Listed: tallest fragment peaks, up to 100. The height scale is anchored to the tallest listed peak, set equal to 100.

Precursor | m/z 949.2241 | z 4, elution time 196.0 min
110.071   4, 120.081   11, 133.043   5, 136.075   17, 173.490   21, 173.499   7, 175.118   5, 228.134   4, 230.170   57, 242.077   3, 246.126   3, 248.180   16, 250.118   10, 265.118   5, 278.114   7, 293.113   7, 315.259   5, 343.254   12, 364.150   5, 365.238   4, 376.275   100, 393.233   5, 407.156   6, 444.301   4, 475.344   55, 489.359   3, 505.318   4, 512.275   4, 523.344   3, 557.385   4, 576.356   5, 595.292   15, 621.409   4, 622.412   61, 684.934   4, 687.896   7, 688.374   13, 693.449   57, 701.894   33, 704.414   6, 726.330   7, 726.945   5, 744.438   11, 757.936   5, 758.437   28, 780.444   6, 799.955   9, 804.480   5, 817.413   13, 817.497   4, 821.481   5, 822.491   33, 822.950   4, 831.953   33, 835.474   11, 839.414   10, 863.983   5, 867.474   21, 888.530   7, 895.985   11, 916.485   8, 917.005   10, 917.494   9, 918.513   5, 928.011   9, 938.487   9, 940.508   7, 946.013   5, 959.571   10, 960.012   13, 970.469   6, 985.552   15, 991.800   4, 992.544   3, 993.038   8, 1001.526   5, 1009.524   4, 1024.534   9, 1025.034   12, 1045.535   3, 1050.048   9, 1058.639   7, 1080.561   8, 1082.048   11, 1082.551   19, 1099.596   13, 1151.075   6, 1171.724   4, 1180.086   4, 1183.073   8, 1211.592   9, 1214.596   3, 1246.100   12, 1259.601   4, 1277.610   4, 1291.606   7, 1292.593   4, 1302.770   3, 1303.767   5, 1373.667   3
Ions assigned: F immonium at 120.081, C(cam) immonium at 133.043, Y immonium at 136.075, internal IN at 228.134, intact tag at 230.170, internal NY-CO at 250.118, internal YE-CO at 265.118, internal NY at 278.114, internal YE at 293.113, a1 at 315.259, b1 at 343.254, internal YEA at 364.150, y1 at 376.275, internal NYE at 407.156, b2 at 444.301, y2 at 475.344, y3 at 622.412, b4 at 688.374, y4 at 693.449, b8++ at 701.894, b9++ at 758.437, y5-H2O at 804.480, b5 at 817.413, y5 at 822.491, b10-H2O++ at 822.950, b10++ at 831.953, b11++ at 867.474, b12++ at 895.985, b6 at 916.485, b6 isotope at 917.494, b13++ at 960.012, y6 at 985.552, b14++ at 1024.534, b14++ isotope at 1025.034, b15++ at 1082.048, b15++ isotope at 1082.551, y7 at 1099.596, b17++ at 1183.073, b18++ at 1211.592, b19++ at 1291.606
ID: [+229.1629]-LTEDEVEK[+229.1629]LM[+15.9949]AGQEDSN[+0.9840]GC[+57.0215]INYEAFVK[+229.1629], 95%
Mass error: -0.3 ppm
Intensity explained: 67%
Backbone bonds with an ion: 23 of 26
Stretches of unproven order: E3-D4, E7-K8, S16-N17

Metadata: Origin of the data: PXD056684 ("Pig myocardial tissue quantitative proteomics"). Derived from Sus scrofa domesticus. Digest: trypsin. MS2 spectra: HCD, acquired on Orbitrap Fusion.